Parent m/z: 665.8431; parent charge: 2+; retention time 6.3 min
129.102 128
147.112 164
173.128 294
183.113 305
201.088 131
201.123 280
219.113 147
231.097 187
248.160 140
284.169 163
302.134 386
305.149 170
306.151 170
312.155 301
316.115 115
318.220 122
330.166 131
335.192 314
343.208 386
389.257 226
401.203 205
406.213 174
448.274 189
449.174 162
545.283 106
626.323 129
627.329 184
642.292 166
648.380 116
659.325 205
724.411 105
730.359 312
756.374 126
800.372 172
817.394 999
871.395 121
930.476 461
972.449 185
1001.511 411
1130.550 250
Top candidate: VTEALSANFNHK
Confidence in the match: 99%
Molecular formula: C58H91N17O19 | Theoretical neutral mass: 1329.6677 Da | Mass error: +3.0 ppm | Neutral mass: 1329.672 Da
Assigned peaks: y7 (817.39), y8 (930.48), y9 (1001.51), internal-TEA (302.13), y6 (730.36), b2-H2O (183.11), b3-H2O (312.16), a2 (173.13), b2 (201.12), y10 (1130.55), y5 (659.33), b4 (401.20), internal-TE (231.10), y7-NH3 (800.37), y5-NH3 (642.29), y1 (147.11), y2 (284.17), b3 (330.17), internal-EA (201.09), y1-H2O (129.10), y4 (545.28)

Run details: Digested with trypsin. Source instrument: Orbitrap Fusion Lumos.